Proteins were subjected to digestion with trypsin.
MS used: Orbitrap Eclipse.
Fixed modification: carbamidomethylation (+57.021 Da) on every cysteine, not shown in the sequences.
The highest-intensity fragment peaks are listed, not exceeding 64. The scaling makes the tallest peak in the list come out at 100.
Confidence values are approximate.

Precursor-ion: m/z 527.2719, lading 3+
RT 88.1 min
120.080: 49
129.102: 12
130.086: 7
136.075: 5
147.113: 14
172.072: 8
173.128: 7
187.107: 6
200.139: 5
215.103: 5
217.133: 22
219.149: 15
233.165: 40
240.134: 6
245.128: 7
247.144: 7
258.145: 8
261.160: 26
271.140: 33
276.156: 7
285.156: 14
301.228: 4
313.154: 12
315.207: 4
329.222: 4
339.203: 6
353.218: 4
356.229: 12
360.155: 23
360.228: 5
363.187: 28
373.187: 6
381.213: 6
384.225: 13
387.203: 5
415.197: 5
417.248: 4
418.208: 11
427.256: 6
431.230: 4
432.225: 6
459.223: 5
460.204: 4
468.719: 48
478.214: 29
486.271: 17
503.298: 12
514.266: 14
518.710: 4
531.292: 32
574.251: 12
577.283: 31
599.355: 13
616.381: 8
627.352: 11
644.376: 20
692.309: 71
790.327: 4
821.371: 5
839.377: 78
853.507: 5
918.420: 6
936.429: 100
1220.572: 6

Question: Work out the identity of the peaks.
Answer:
* 147.113 = y1
* 276.156 = y2
* 363.187 = y3
* 478.214 = y4
* 577.283 = y5
* 692.309 = y6
* 839.377 = y7
* 936.429 = y8
* 468.719 = y8++
* 1220.572 = y11
* 261.160 = b2
* 360.228 = b3
* 417.248 = b4
* 531.292 = b5
* 644.376 = b6
* 129.102 = y1-H2O
* 130.086 = y1-NH3
* 258.145 = y2-H2O
* 460.204 = y4-H2O
* 821.371 = y7-H2O
* 918.420 = y8-H2O
* 514.266 = b5-NH3
* 627.352 = b6-NH3
* 233.165 = a2
* 503.298 = a5
* 616.381 = a6
* 172.072 = int. GN
* 187.107 = int. DV-CO
* 215.103 = int. DV
* 217.133 = int. PF-CO
* 219.149 = int. FV-CO
* 245.128 = int. PF
* 247.144 = int. FV
* 271.140 = int. VGN
* 285.156 = int. GNL
* 360.155 = int. PFD
* 384.225 = int. VGNL
* 418.208 = int. FVGN
* 459.223 = int. PFDV
* 574.251 = int. PFDVD
* 120.080 = immonium F

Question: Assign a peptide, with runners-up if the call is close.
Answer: IFVGNLPFDVDSEK, very strong

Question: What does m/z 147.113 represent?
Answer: The ion y1 gives the peak at m/z 147.113; it corresponds to the last residue (K), charge 1+.

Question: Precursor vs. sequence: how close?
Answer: Referenced to the computed m/z of 527.2716, the error is +0.6 ppm.